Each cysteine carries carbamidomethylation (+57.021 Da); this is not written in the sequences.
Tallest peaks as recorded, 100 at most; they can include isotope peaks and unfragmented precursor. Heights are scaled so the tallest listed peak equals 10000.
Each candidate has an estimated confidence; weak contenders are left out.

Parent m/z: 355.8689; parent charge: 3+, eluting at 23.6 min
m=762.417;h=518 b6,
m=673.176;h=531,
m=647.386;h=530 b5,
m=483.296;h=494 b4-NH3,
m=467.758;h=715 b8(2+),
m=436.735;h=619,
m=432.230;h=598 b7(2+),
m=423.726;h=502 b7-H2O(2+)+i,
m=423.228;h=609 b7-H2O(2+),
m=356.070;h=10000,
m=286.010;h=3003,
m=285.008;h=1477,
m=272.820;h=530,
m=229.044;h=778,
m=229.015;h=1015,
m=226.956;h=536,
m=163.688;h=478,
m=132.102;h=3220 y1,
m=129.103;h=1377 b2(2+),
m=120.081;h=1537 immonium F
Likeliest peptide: KKKDFDTAL (99%)
Modified residues: none
Molecular formula: C48H80N12O15
Monoisotopic mass: 1064.5866 Da
Explained intensity: 35%
Bonds covered: 5 of 8
Source protein: Stress-induced-phosphoprotein 1 (STIP1, P31948)
Neutral mass: 1064.585 Da
Residues the ladder does not order: K3-F5

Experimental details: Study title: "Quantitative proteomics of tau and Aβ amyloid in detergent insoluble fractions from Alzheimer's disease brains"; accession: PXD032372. Organism of origin: Homo sapiens. Sample details: material: frontal cortex; clinical group: Alzheimer's disease. The peptides come from proteins digested with Lys-N. MS2 spectra: HCD, acquired on Orbitrap Eclipse.